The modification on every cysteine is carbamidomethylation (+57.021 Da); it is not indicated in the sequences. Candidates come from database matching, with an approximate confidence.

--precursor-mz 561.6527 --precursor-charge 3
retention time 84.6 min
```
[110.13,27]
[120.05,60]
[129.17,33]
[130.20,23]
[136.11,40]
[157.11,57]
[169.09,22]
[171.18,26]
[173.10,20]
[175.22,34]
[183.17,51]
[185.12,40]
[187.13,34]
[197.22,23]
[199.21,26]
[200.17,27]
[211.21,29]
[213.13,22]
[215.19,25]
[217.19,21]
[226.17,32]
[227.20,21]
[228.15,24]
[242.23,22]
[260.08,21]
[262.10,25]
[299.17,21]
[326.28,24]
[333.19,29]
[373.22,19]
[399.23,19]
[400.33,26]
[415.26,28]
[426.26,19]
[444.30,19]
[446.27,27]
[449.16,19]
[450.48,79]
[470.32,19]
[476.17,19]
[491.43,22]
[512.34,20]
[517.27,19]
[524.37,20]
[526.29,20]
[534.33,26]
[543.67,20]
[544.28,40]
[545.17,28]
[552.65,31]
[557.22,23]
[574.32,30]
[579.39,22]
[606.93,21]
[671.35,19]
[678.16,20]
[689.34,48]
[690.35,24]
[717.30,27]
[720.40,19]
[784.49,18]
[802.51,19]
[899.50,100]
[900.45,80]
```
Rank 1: ALSTALNIPLDQLSAR, 99%
Elemental formula: C73H127N21O24
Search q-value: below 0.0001
Observed mass: 1681.936 Da
Stretches of unproven order: A1-L2, S3-T4, L6-N7, S14-A15
Annotation:
```
[110.13,27] <n/a>
[120.05,60] <n/a>
[129.17,33] <n/a>
[130.20,23] <n/a>
[136.11,40] <n/a>
[157.11,57] <a2 or y1-H2O>
[169.09,22] <n/a>
[171.18,26] <n/a>
[173.10,20] <n/a>
[175.22,34] <y1>
[183.17,51] <n/a>
[185.12,40] <b2>
[187.13,34] <n/a>
[197.22,23] <n/a>
[199.21,26] <n/a>
[200.17,27] <n/a>
[211.21,29] <n/a>
[213.13,22] <n/a>
[215.19,25] <n/a>
[217.19,21] <n/a>
[226.17,32] <n/a>
[227.20,21] <n/a>
[228.15,24] <y2-H2O>
[242.23,22] <n/a>
[260.08,21] <n/a>
[262.10,25] <n/a>
[299.17,21] <n/a>
[326.28,24] <n/a>
[333.19,29] <y3>
[373.22,19] <b4>
[399.23,19] <n/a>
[400.33,26] <n/a>
[415.26,28] <n/a>
[426.26,19] <b5-H2O>
[444.30,19] <b5>
[446.27,27] <y4>
[449.16,19] <n/a>
[450.48,79] <y8^2+>
[470.32,19] <n/a>
[476.17,19] <n/a>
[491.43,22] <n/a>
[512.34,20] <n/a>
[517.27,19] <n/a>
[524.37,20] <n/a>
[526.29,20] <n/a>
[534.33,26] <n/a>
[543.67,20] <n/a>
[544.28,40] <n/a>
[545.17,28] <n/a>
[552.65,31] <n/a>
[557.22,23] <b6 or y5-NH3>
[574.32,30] <y5>
[579.39,22] <n/a>
[606.93,21] <n/a>
[671.35,19] <b7>
[678.16,20] <n/a>
[689.34,48] <y6>
[690.35,24] <y6 13C>
[717.30,27] <n/a>
[720.40,19] <n/a>
[784.49,18] <b8>
[802.51,19] <y7>
[899.50,100] <y8>
[900.45,80] <n/a>
```

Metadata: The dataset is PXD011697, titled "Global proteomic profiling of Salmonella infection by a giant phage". Sample source (organism): Salmonella phage SPN3US. The study asks whether mass spectrometry can characterise the proteome of the giant Salmonella phage SPN3US during liquid infection of Salmonella Typhimurium. Cultures were infected with phage or mock-infected with buffer and sampled at several time points after infection. Whole-cell proteins were separated by SDS-PAGE and each lane was cut into slices for LC-MS/MS. Sample details: material: cells; medium: M9CA medium with glucose. Protein cleavage by trypsin. Source instrument: Orbitrap Fusion Lumos. Expect fragment mass errors of up to 0.5 m/z.